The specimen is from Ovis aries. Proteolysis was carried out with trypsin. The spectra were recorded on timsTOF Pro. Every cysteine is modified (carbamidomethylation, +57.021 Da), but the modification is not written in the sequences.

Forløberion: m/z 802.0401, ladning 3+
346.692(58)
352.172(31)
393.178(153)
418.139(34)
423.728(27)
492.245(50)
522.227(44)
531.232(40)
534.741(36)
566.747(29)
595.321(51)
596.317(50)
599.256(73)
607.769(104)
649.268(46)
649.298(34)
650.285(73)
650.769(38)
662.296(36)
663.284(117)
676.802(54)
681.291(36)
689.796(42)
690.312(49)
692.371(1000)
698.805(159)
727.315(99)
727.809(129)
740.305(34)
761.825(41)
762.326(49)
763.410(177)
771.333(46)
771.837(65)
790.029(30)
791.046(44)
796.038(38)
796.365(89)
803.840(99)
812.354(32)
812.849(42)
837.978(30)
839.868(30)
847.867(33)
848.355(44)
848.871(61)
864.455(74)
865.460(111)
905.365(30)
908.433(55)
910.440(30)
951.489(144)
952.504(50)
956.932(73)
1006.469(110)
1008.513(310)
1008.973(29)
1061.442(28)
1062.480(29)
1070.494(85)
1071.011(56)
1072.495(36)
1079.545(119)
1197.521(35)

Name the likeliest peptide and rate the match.
TYQVMRECEQAGSTAPSVFSR
Match confidence: 0.99

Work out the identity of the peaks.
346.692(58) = y6++
352.172(31) = unassigned
393.178(153) = b3
418.139(34) = internal CEQ
423.728(27) = y8-H2O++
492.245(50) = b4
522.227(44) = unassigned
531.232(40) = unassigned
534.741(36) = b8++
566.747(29) = unassigned
595.321(51) = y5
596.317(50) = unassigned
599.256(73) = b9++
607.769(104) = unassigned
649.268(46) = unassigned
649.298(34) = unassigned
650.285(73) = unassigned
650.769(38) = unassigned
662.296(36) = unassigned
663.284(117) = b10++
676.802(54) = unassigned
681.291(36) = unassigned
689.796(42) = b11-H2O++
690.312(49) = unassigned
692.371(1000) = y6
698.805(159) = b11++
727.315(99) = b12++
727.809(129) = unassigned
740.305(34) = unassigned
761.825(41) = b13-H2O++
762.326(49) = b13-NH3++
763.410(177) = y7
771.333(46) = unassigned
771.837(65) = unassigned
790.029(30) = unassigned
791.046(44) = unassigned
796.038(38) = prec-H2O+++
796.365(89) = prec-NH3+++
803.840(99) = unassigned
812.354(32) = b14-H2O++
812.849(42) = b14-NH3++
837.978(30) = unassigned
839.868(30) = unassigned
847.867(33) = b15-H2O++
848.355(44) = b15-NH3++
848.871(61) = unassigned
864.455(74) = y8
865.460(111) = unassigned
905.365(30) = unassigned
908.433(55) = b7
910.440(30) = unassigned
951.489(144) = y9
952.504(50) = unassigned
956.932(73) = y17++
1006.469(110) = y18++
1008.513(310) = y10
1008.973(29) = unassigned
1061.442(28) = unassigned
1062.480(29) = unassigned
1070.494(85) = y19++
1071.011(56) = unassigned
1072.495(36) = unassigned
1079.545(119) = y11
1197.521(35) = b9

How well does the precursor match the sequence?
Calc. m/z 802.0389, error +1.6 ppm.

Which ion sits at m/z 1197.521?
That peak, m/z 1197.521, is b9: the first 9 residues (TYQVMRECE), charge 1+.